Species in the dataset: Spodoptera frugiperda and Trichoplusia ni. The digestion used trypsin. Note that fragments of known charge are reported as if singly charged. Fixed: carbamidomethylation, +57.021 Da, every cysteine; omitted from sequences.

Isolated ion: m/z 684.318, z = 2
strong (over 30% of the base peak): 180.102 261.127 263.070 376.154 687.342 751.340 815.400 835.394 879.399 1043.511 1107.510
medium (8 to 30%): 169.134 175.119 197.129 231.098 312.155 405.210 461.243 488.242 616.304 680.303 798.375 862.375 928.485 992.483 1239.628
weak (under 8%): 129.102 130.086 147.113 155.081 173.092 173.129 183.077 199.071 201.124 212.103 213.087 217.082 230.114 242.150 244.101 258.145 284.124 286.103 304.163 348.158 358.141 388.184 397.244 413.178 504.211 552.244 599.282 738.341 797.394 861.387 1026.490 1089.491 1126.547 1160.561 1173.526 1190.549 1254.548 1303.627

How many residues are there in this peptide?
11 amino acid residues.

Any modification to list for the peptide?
Yes, the peptide carries oxidation on M2 and oxidation on M8.

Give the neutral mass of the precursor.
1366.621 Da; that is (m/z − 1.00728) times 2.

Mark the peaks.
175.119 [y1] | 197.129 [b2-CH4SO] | 261.127 [b2] | 304.163 [y2] | 312.155 [b3-CH4SO] | 348.158 [a3] | 358.141 [b3-H2O] | 376.154 [b3] | 388.184 [y3-NH3] | 405.210 [y3] | 504.211 [internal-M[Oxidation]DIQ] | 552.244 [y4] | 599.282 [b5-H2O] | 616.304 [y5-CH4SO] | 680.303 [y5] | 687.342 [y6-CH4SO] | 751.340 [y6] | 798.375 [b7-H2O] | 815.400 [y7-CH4SO] | 861.387 [y7-H2O] | 862.375 [y7-NH3] | 879.399 [y7] | 928.485 [y8-CH4SO] | 992.483 [y8] | 1043.511 [y9-CH4SO] | 1089.491 [y9-H2O] | 1107.510 [y9] | 1190.549 [y10-CH4SO] | 1254.548 [y10]

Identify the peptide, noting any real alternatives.
IM[Oxidation]DIQAQM[Oxidation]TER (confidence 99%)

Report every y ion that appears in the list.
y1, y2, y3, y4, y5, y6, y7, y8, y9 and y10.

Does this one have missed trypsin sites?
No, none.

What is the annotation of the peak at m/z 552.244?
The peak at m/z 552.244 is the ion y4, which here means the last 4 residues (MTER), charge 1+.